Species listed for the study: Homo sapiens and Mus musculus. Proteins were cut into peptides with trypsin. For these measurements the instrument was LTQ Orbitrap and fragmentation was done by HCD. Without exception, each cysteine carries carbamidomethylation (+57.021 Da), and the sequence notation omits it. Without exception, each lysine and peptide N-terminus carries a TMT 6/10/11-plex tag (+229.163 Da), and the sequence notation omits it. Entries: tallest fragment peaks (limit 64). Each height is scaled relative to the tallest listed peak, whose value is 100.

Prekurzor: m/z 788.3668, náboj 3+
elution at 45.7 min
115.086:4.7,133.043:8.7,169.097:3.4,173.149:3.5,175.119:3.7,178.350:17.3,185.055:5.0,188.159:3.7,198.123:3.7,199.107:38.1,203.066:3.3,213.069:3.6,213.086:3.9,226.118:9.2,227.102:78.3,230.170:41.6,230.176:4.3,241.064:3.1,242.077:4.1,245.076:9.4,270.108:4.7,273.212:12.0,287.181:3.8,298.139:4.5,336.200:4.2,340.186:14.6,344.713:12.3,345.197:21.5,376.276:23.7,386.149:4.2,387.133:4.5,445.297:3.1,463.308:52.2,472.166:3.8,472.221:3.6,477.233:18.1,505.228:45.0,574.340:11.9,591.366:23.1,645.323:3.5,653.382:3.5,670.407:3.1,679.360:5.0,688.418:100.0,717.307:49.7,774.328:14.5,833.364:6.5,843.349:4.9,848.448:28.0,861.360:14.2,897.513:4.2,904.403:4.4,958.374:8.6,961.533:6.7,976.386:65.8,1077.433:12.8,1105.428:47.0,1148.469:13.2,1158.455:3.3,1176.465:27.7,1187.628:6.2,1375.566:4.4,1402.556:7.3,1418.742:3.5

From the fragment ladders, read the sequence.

Converting the precursor at m/z 788.3668 (3+) to neutral mass gives 2362.079 Da.

Here is the y series, read from the C-terminus and starting from water plus a proton (19.018):
y1 376.276: +357.258 = K(+229.16)
y2 463.308: +87.032 = S
y3 591.366: +128.058 = Q
y4 688.418: +97.052 = P
y5 848.448: +160.030 = C(+57.02)
y6 961.533: +113.085 = L/I
y8 1187.628: +226.095 = possibly E + P (order not shown)
Going from the last y ion to the whole peptide (MH+): 1175.46 = a gap of unknown composition

b ions in order from the N-terminus, measured from a proton (1.007):
b1 345.197: +344.190 = D with the terminal +229.16
b2 505.228: +160.031 = C(+57.02)
b4 717.307: +212.079 = possibly D + P (order not shown)
b5 774.328: +57.021 = G
b6 861.360: +87.032 = S
b7 976.386: +115.026 = D
b8 1105.428: +129.042 = E
b9 1176.465: +71.037 = A
b11 1402.556: +226.091 = possibly E + P (order not shown)

What the steps support is DC[212.079 Da]GSDEA[226.091 Da]LCPQSK; they leave the rest open. L = Leu or Ile.

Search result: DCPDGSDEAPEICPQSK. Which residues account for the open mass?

212.079 Da is PD, whose residues add up to 212.080.
226.091 Da is PE, whose residues add up to 226.095.
Peptide mass: 2362.082 Da (calculated).

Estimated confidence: firm
Peak assignments:
mz,ion
133.043,imm(C(cam))
169.097,internal AP
185.055,internal SD-H2O
198.123,internal PQ-CO
199.107,internal PE-CO
203.066,internal SD
213.086,internal PD
226.118,internal PQ
227.102,internal PE
230.170,whole tag
245.076,internal DE
270.108,internal PDG
287.181,y3-H2O++
298.139,internal EAP
336.200,y4-NH3++
340.186,internal PEI
344.713,y4++
345.197,b1
376.276,y1
386.149,internal CPQ
445.297,y2-H2O
463.308,y2
472.166,internal PDGSD
477.233,a2
505.228,b2
574.340,y3-NH3
591.366,y3
670.407,y4-H2O
688.418,y4
717.307,b4
774.328,b5
833.364,a6
843.349,b6-H2O
848.448,y5
861.360,b6
958.374,b7-H2O
961.533,y6
976.386,b7
1077.433,a8
1105.428,b8
1148.469,a9
1158.455,b9-H2O
1176.465,b9
1187.628,y8
1402.556,b11